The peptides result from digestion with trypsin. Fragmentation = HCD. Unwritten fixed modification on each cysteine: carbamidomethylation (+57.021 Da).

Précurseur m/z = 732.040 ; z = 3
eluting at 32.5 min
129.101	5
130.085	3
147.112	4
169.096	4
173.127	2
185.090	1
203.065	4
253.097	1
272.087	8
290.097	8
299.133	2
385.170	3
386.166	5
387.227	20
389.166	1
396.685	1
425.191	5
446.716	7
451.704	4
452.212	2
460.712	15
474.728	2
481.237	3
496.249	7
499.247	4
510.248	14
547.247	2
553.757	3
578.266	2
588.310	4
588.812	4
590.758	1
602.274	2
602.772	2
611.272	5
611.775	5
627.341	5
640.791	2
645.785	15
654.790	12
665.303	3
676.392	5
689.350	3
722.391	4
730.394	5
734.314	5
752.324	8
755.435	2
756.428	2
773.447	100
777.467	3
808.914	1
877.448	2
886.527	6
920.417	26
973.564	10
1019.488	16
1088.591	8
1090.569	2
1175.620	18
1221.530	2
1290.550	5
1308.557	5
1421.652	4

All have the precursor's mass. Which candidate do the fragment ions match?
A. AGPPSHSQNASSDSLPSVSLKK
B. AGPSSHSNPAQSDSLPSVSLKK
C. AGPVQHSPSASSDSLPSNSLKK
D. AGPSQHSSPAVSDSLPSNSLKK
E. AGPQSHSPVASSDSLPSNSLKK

Choice D (AGPSQHSSPAVSDSLPSNSLKK). Matched b and y fragment ions: 1 for A, 1 for B, 17 for C, 25 for D and 21 for E.

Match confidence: secure
Assigned peaks:
773.447: y7
920.417: b10
387.227: y7(2+)
1175.620: y11
1019.488: b11
460.712: b10(2+)
645.785: b14-18(2+)
510.248: b11(2+)
654.790: b14(2+)
973.564: y9
272.087: int(SDS-18)
1088.591: y10
752.324: b8
290.097: int(SDS)
886.527: y8
1290.550: b14-18
734.314: b8-18
611.775: b13(2+) 13C
627.341: int(PSNSLK)
386.166: int(PSNS)
611.272: b13(2+)
425.191: b9(2+)
129.101: y1-18
1308.557: b14
676.392: y6
588.812: y11(2+) 13C
588.310: y11(2+)
499.247: int(PSNSL)
203.065: int(SD)
147.112: y1
169.096: int(PA)
451.704: b10-18(2+)
1421.652: b15
689.350: y20(3+)
553.757: b12(2+)
130.085: y1-17
665.303: b7
755.435: y7-18
602.772: b13-17(2+)
756.428: y7-17
299.133: int(PSN)
1221.530: b13
602.274: b13-18(2+)
877.448: y17(2+)
578.266: b6
389.166: int(VSDS)
185.090: int(PS)
808.914: y16(2+)